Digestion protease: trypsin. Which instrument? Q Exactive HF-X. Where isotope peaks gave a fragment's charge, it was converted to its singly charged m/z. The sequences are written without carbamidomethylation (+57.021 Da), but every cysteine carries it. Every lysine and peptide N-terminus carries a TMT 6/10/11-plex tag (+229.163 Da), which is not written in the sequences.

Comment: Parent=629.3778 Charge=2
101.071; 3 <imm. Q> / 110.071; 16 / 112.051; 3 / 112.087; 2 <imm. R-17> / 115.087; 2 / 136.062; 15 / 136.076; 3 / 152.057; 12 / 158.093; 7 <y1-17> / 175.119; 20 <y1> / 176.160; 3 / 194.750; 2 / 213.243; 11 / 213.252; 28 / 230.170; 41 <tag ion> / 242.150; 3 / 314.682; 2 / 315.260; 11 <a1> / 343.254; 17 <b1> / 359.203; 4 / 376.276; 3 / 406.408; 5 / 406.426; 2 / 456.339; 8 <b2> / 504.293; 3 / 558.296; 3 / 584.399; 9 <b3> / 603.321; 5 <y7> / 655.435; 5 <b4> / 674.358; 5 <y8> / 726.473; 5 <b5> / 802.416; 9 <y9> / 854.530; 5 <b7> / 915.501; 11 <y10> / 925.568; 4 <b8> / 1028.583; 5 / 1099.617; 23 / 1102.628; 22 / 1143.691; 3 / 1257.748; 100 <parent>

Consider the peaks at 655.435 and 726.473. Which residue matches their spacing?
The residue mass of alanine (A) is 71.037, which matches the gap of 71.038.

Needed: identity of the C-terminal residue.
Arginine, written R.

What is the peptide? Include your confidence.
LLQAAAGASAR 0.99

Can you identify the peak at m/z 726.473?
m/z 726.473 is identified as b5, representing the first 5 residues (LLQAA), charge 1+.